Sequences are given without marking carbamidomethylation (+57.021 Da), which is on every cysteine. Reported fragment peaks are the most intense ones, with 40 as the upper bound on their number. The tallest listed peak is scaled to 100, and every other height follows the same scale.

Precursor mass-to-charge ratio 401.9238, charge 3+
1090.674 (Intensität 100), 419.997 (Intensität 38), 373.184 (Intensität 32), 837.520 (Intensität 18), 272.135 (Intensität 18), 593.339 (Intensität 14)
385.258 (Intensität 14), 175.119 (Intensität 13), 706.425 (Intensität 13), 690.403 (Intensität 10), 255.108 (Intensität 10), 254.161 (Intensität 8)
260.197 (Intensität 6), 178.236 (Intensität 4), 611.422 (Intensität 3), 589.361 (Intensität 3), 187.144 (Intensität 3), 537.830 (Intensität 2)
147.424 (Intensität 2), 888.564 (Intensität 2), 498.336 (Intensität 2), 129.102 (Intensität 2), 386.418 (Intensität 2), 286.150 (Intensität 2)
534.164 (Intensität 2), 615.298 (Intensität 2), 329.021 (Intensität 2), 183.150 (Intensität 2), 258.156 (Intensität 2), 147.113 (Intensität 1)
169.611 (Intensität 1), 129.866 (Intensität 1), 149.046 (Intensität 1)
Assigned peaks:
- 175.119: y1+ +R
- 385.258: y3+ +PI
- 498.336: y4+ +L
- 611.422: y5+ +I
- 837.520: y7+ +PE
- 1090.674: y9+ +PR
- 593.339: b5+
- 706.425: b6+ +I
- 183.150: a2+
- 254.161: int(PR)
Candidate sequences:
1) IPRPEILPIR 99%
PTMs: none | Explained intensity: 56% | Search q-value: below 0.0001 | From protein: Piwi-like protein Siwi (LOC113497222, A0A7E5VWI4) | Position in protein: 567-576 | Organism: Trichoplusia ni | Observed mass: 1202.750 Da | Stretches of unproven order: P2-R3, P4-E5, P8-I9

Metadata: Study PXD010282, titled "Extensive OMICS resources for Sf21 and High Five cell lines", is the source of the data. Organisms in this study: Spodoptera frugiperda and Trichoplusia ni. Conditions of this sample: strain: High Five; material: cells; extract: tryptic peptides, high pH reversed-phase prefractionated; method: MaxQuant Andromeda peak list, HCD FTMS. The digest was prepared with trypsin. The peak lists were processed by MaxQuant, which moves fragments of known charge to their 1+ m/z.